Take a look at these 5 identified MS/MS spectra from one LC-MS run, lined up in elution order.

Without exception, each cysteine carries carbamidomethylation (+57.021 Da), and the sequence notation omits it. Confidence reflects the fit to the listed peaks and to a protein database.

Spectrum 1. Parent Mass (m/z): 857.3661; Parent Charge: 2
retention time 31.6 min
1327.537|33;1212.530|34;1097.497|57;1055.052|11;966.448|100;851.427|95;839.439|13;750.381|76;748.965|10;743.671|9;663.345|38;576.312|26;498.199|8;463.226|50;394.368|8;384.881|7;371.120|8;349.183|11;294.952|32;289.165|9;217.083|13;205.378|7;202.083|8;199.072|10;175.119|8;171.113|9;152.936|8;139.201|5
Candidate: LGSEDDMDTSSLNSSR
Assignment confidence: very strong
Fragment ions: b(2) (171.113), y(1) (175.119), int. SE-H2O (199.072), int. NS (202.083), int. SE (217.083), y(3) (349.183), y(4) (463.226), y(5) (576.312), y(6) (663.345), y(7) (750.381), y(8) (851.427), y(9) (966.448), y(10) (1097.497), y(11) (1212.530), y(12) (1327.537)

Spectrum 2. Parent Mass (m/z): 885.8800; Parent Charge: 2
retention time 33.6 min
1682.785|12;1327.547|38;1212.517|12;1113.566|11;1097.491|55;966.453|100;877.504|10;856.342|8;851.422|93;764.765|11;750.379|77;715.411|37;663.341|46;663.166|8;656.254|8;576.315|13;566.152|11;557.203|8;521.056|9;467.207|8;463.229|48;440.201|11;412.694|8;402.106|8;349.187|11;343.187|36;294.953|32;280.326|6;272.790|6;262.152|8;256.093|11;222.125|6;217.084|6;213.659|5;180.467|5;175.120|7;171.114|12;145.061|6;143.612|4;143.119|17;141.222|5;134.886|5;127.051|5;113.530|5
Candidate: GLGSEDDMDTSSLNSSR
Assignment confidence: very strong
Fragment ions: int. GS-H2O (127.051), a(2) (143.119), int. GS (145.061), b(2) (171.114), y(1) (175.120), int. SE (217.084), y(2) (262.152), y(3) (349.187), y(4) (463.229), y(5) (576.315), b(7)-H2O (656.254), y(6) (663.341), y(7) (750.379), y(8) (851.422), y(9) (966.453), y(10) (1097.491), y(11) (1212.517), y(12) (1327.547)

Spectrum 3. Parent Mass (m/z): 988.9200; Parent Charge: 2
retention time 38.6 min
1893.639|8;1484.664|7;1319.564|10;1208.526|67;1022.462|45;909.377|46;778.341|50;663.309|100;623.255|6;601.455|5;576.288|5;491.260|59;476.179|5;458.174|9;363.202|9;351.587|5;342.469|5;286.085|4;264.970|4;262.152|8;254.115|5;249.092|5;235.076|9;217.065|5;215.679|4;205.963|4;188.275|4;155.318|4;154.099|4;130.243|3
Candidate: ATM[Oxidation]SSFQGELMDGDQTSR
Assignment confidence: strong
Fragment ions: int. M[Oxidation]S-H2O (217.065), int. M[Oxidation]S (235.076), int. TM[Oxidation] (249.092), y(2) (262.152), y(3) (363.202), b(5)-H2O (476.179), y(4) (491.260), b(6)-H2O (623.255), y(6) (663.309), y(7) (778.341), y(8) (909.377), y(9) (1022.462), y(11) (1208.526), y(12)-NH3 (1319.564)

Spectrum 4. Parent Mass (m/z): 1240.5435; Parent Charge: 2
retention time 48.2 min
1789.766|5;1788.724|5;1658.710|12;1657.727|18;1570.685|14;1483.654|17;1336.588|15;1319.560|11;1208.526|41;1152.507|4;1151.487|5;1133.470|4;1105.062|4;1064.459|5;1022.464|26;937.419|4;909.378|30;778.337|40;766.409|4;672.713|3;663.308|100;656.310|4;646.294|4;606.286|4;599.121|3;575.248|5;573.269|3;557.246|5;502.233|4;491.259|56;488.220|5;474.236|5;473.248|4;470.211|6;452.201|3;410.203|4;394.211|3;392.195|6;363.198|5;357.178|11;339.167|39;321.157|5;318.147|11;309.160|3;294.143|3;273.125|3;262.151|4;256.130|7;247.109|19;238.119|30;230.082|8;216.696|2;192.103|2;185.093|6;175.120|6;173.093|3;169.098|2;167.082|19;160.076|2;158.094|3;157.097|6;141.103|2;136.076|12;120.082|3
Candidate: YTAPSATMSSFQGELMDGDQTSR
Assignment confidence: very strong
Fragment ions: imm. F (120.082), imm. Y (136.076), int. AP-CO (141.103), int. PS-CO (157.097), y(1)-NH3 (158.094), int. PS-H2O (167.082), int. AP (169.098), int. TA (173.093), y(1) (175.120), int. PS (185.093), int. APS-H2O (238.119), b(2)-H2O (247.109), int. APS (256.130), y(2) (262.151), b(3)-H2O (318.147), int. TAPS (357.178), y(3) (363.198), y(4)-H2O (473.248), y(4)-NH3 (474.236), int. PSATM (488.220), y(4) (491.259), b(5)-H2O (502.233), b(6)-H2O (573.269), int. PSATMS (575.248), y(5) (606.286), y(6) (663.308), y(7) (778.337), y(8) (909.378), y(9) (1022.464), y(20)-NH3++ (1064.459), y(11) (1208.526), y(12)-NH3 (1319.560), y(12) (1336.588), y(13) (1483.654), y(14) (1570.685), y(15) (1657.727)

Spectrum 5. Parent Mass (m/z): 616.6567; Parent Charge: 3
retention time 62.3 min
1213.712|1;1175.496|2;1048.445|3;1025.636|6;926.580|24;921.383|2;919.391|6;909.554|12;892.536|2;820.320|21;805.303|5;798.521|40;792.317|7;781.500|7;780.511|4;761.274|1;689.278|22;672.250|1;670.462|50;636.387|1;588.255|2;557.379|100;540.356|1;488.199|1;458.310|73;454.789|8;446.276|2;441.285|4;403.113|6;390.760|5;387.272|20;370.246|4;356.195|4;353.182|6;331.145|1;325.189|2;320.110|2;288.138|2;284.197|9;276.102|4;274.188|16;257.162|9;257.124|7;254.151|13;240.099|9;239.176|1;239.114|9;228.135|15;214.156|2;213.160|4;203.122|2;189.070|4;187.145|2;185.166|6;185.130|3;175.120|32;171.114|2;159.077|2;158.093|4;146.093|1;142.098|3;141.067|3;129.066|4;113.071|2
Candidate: [Acetyl]-TLCSMGMVQQLVALVR
Assignment confidence: very strong
Fragment ions: y(1)-NH3 (158.093), int. VA (171.114), y(1) (175.120), int. AL (185.130), int. LV-CO (185.166), int. MG (189.070), int. LV (213.160), int. VQ (228.135), int. QQ (257.124), y(2)-NH3 (257.162), y(2) (274.188), int. SMG (276.102), int. LVA (284.197), int. GMV (288.138), int. MGM (320.110), int. VQQ (356.195), y(3)-NH3 (370.246), y(3) (387.272), y(4)-NH3 (441.285), y(4) (458.310), y(5)-NH3 (540.356), y(5) (557.379), y(6) (670.462), y(7)-NH3 (781.500), y(7) (798.521), b(7)-H2O (805.303), y(8)-NH3 (909.554), y(8) (926.580), y(11) (1213.712)

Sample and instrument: Species: Homo sapiens. The fragmentation method was HCD.